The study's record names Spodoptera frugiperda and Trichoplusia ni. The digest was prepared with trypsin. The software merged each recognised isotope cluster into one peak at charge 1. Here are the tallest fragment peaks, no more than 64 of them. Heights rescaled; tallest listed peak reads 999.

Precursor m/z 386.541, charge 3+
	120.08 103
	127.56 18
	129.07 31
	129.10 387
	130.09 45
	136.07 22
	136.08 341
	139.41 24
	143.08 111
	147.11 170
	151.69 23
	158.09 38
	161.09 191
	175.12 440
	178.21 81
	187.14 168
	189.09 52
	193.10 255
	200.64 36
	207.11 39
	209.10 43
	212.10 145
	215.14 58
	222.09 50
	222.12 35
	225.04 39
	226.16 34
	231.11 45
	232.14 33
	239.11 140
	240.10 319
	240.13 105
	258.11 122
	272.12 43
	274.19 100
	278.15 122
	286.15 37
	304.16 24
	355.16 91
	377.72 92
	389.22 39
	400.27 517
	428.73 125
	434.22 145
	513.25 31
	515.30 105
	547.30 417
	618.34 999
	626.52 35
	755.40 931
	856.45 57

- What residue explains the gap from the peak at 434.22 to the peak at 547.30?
  The spacing comes out at 113.08. That corresponds to leucine or isoleucine (L/I), residue mass 113.08.

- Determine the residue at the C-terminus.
  That is arginine (R).

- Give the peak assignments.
  - y1, 175.12
- y3, 434.22
- y4, 547.30
- y5, 618.34
- y6, 755.40
- y7, 856.45
- y7++, 428.73
- b2, 189.09
- y1-NH3, 158.09
- a2, 161.09
- int(TL-CO), 187.14
- int(HA), 209.10
- int(TL), 215.14
- int(TH), 239.11

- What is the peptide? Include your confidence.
  STLTHAIQMR, 99%

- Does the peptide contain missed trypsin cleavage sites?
  It has none.

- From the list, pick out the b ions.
  b2.